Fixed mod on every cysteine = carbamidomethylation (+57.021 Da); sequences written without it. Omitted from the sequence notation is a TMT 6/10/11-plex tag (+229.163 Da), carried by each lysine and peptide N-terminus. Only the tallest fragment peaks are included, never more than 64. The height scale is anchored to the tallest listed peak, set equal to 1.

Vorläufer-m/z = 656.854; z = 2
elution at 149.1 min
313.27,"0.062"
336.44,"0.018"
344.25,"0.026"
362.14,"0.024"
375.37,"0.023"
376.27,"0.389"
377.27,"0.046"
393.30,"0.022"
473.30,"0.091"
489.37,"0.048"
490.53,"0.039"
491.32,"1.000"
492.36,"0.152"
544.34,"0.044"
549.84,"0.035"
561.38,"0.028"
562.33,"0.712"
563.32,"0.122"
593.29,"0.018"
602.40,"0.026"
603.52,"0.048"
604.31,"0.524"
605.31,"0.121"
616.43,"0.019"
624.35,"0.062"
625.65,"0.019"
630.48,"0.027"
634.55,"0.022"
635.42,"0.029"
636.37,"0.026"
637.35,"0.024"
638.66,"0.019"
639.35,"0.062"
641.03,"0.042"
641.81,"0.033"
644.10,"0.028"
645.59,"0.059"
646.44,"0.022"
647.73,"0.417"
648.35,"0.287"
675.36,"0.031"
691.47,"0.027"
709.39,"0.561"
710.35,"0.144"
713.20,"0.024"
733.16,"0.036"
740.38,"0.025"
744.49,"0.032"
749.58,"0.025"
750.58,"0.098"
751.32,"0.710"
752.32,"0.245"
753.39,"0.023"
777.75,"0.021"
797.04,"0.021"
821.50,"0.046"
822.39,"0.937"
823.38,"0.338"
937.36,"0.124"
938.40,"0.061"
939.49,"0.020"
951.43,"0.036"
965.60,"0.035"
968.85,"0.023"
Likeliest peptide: M(+15.99)NAM(+15.99)LDK
Confidence: 0.99
Alternative assignments: none
Monoisotopic mass: 1311.6932 Da; Intensity explained: 73%; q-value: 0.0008; Protein: Synaptonemal complex protein 2 (SYCP2, Q9BX26); Protein positions: 176-182; Observed mass: 1311.693 Da; Order taken from the database: M1-A3, L5-D6
Peaks accounted for: 376.27 is y1; 473.30 is b2-H2O or y2-H2O; 491.32 is y2 or b2; 544.34 is b3-H2O; 562.33 is b3; 563.32 is b3 13C; 604.31 is y3; 605.31 is y3 13C; 647.73 is parent-H2O++; 709.39 is b4; 710.35 is b4 13C; 751.32 is y4; 752.32 is y4 13C; 822.39 is y5 or b5; 937.36 is b6; 938.40 is b6 13C

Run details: The sample was taken from Homo sapiens. The sample: strain: OCI-AML3; material: cells. The peptides result from digestion with trypsin. MS/MS fragmentation: CID. MS2 resolution: low (0.5 m/z tolerance).